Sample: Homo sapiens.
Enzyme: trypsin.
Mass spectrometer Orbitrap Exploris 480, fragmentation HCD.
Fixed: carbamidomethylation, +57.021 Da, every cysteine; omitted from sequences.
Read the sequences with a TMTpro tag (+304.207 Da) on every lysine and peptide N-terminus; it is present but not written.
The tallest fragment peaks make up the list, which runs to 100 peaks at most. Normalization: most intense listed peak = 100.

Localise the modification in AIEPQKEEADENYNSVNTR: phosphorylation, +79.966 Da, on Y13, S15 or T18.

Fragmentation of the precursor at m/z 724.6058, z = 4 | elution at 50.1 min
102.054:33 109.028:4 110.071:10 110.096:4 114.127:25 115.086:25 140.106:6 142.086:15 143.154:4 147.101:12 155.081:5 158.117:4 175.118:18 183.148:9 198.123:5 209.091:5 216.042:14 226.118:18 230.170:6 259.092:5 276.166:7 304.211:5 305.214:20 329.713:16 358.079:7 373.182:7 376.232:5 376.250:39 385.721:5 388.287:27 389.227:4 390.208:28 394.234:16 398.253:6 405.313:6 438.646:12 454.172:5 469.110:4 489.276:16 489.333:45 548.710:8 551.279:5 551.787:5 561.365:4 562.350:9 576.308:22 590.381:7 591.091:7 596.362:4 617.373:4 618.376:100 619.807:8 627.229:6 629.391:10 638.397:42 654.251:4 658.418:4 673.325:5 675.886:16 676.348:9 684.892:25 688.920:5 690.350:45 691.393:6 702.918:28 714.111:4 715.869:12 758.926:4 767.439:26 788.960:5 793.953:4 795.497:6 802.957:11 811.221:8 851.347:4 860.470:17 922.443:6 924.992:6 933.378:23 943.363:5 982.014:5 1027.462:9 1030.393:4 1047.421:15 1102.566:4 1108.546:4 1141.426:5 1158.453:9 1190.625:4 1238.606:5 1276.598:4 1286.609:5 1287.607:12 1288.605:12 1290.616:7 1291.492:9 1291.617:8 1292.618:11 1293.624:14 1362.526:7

What is seen for y5 at 576.308 and y6 at 690.350 fits Y13 and does not fit S15. Ion(s) y3 at 390.208, y5 at 576.308 and y6 at 690.350: match for Y13, no match for T18. Result: site Y13, AIEPQKEEADENY(+79.97)NSVNTR.

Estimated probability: 0.99
Matched peaks: {"102.054": "imm. E", "175.118": "y1", "198.123": "int PQ-CO", "216.042": "imm. Y(ph)", "226.118": "int PQ", "259.092": "int EE", "276.166": "y2", "305.214": "intact tag", "358.079": "int NY(+79.97)", "373.182": "y3-NH3", "376.250": "b1", "390.208": "y3", "489.276": "y4", "489.333": "b2", "561.365": "int QK", "562.350": "int KE", "576.308": "y5", "590.381": "a3", "618.376": "b3", "629.391": "b6-H2O(2+)", "638.397": "b6(2+)", "658.418": "int PQK", "673.325": "y6-NH3", "690.350": "y6", "691.393": "int KEE", "702.918": "b7(2+)", "758.926": "b8-NH3(2+)", "767.439": "b8(2+)", "793.953": "b9-H2O(2+)", "802.957": "b9(2+)", "860.470": "b10(2+)", "924.992": "b11(2+)", "933.378": "y7", "982.014": "b12(2+)", "1030.393": "y8-NH3", "1047.421": "y8", "1158.453": "y9-H2O", "1291.492": "y10", "1362.526": "y11"}